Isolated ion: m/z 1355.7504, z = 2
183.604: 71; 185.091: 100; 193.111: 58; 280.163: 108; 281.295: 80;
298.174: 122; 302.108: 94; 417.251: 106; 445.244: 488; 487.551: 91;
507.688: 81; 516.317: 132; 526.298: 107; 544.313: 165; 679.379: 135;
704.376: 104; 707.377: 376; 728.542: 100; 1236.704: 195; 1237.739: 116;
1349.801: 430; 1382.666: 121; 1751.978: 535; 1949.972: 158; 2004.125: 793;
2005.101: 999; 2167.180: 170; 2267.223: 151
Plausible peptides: {"PSLFVYPEESLVIGSSTLFSALLIK": "fairly high"}
Modifications: none
Monoisotopic mass: 2709.4881 Da
Error: -0.7 ppm
Explained intensity: 55%
Backbone bonds with an ion: 7 of 24
Protein's organism: Homo sapiens
Peak assignments: 1236.704 = y12, 1349.801 = y13, 2004.125 = y19, 2167.180 = y20, 185.091 = b2, 298.174 = b3, 445.244 = b4, 544.313 = b5, 707.377 = b6, 280.163 = b3-H2O, 526.298 = b5-H2O, 417.251 = a4, 516.317 = a5, 679.379 = a6

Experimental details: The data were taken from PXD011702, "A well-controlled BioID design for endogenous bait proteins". Taxon: Homo sapiens. Sample conditions: strain: HCT116; material: cells; treatment: doxorubicin and biotin; dose: doxorubicin 1 µM; biotin 50 µM; time: 24 h; medium: McCoy's 5A with dialyzed FBS; extract: streptavidin enrichment of biotinylated proteins. The sample was digested using trypsin. Acquisition was done on Q Exactive. Charge deconvolution was applied to those fragments whose charge was readable.